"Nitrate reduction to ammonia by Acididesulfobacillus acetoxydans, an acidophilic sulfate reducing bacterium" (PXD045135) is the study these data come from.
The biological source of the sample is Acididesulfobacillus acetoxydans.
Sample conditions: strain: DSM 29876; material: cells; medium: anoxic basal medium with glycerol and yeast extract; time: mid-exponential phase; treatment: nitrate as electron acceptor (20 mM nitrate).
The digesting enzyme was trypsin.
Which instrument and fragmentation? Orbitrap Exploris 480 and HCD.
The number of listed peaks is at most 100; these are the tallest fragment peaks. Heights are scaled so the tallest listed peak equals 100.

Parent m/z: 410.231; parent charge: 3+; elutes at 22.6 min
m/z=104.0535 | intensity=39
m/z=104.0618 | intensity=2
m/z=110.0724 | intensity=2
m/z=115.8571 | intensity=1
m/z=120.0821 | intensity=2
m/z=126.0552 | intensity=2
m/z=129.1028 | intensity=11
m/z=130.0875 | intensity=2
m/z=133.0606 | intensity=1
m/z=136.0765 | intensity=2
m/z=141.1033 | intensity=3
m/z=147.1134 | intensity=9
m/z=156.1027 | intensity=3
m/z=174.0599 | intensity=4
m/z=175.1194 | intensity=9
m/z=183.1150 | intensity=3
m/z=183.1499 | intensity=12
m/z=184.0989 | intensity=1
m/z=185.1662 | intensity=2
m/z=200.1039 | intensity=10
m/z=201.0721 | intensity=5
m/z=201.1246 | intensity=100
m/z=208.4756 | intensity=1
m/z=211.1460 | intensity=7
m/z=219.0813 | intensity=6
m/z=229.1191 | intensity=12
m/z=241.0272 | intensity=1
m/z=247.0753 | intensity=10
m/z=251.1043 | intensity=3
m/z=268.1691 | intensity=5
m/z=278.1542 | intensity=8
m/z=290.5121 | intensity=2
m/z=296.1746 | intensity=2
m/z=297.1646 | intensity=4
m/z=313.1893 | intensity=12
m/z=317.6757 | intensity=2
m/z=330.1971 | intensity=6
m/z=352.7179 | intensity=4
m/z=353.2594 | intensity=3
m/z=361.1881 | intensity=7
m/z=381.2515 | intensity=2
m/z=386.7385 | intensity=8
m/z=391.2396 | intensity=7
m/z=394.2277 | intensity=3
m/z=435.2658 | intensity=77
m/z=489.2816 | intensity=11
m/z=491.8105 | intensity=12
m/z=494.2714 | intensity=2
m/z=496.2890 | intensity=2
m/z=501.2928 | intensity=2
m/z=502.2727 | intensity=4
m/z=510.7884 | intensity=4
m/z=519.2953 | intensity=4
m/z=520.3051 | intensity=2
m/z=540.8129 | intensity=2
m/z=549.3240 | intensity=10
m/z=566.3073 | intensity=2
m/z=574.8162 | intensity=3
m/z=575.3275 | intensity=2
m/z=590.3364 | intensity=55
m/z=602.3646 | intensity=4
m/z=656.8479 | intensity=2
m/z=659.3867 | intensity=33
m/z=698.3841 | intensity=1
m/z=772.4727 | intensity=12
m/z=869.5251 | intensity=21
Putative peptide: MDLPLGIKGER (confidence 99%)
PTMs: none; Bonds covered: 9 of 10; Neutral mass: 1227.671 Da; Order taken from the database: G9-E10
Assigned peaks:
104.0535  imm(M)
175.1194  y1
183.1499  int(LP-CO)
201.1246  int(DL-CO)
211.1460  int(LP)
219.0813  a2
229.1191  int(DL)
247.0753  b2
268.1691  int(PLG)
290.5121  y8^3+
330.1971  y6^2+
361.1881  y3
381.2515  int(LPLG)
386.7385  y7^2+
435.2658  y8^2+
489.2816  y4
491.8105  y9^2+
540.8129  y10-NH3^2+
549.3240  y10^2+
602.3646  y5
659.3867  y6
772.4727  y7
869.5251  y8